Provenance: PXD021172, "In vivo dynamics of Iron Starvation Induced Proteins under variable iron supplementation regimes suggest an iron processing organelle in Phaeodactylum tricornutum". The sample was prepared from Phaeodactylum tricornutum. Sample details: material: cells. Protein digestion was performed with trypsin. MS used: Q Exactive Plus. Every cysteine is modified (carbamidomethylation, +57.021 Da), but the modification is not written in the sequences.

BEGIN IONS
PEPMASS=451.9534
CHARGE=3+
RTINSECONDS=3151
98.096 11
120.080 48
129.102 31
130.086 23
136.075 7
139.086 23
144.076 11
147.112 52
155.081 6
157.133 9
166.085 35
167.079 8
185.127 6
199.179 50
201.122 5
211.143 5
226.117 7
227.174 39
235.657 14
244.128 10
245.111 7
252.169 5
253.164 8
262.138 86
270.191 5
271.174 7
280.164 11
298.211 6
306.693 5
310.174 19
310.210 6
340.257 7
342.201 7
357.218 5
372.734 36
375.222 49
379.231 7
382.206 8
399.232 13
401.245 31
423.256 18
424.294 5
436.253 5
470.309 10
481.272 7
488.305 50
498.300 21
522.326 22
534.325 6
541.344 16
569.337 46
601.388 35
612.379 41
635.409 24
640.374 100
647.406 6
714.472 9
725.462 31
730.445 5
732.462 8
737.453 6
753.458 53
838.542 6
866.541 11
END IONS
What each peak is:
| m/z | ion |
|---|---|
| 129.102 | y1-H2O |
| 130.086 | y1-NH3 |
| 147.112 | y1 |
| 157.133 | int AL-CO |
| 185.127 | int AL |
| 199.179 | int LL-CO |
| 227.174 | int LL |
| 244.128 | y2-H2O |
| 245.111 | y2-NH3 |
| 253.164 | b2-NH3 |
| 262.138 | y2 |
| 270.191 | b2 |
| 298.211 | int ALL |
| 340.257 | int LLL |
| 342.201 | int LID |
| 375.222 | y3 |
| 382.206 | b3-NH3 |
| 399.232 | b3 |
| 470.309 | a4 |
| 481.272 | b4-NH3 |
| 488.305 | y4 |
| 498.300 | b4 |
| 541.344 | a5 |
| 569.337 | b5 |
| 601.388 | y5 |
| 612.379 | a6 |
| 640.374 | b6 |
| 714.472 | y6 |
| 725.462 | a7 |
| 753.458 | b7 |
| 838.542 | y8-H2O |
| 866.541 | b8 |
Sequence: IREVAALLLIDK (99%)
Theoretical neutral mass: 1352.8391 Da | Error: -0.6 ppm | Intensity explained: 67% | Cleavages seen: 10 of 11 | Neutral mass: 1352.838 Da | Order taken from the database: I1-R2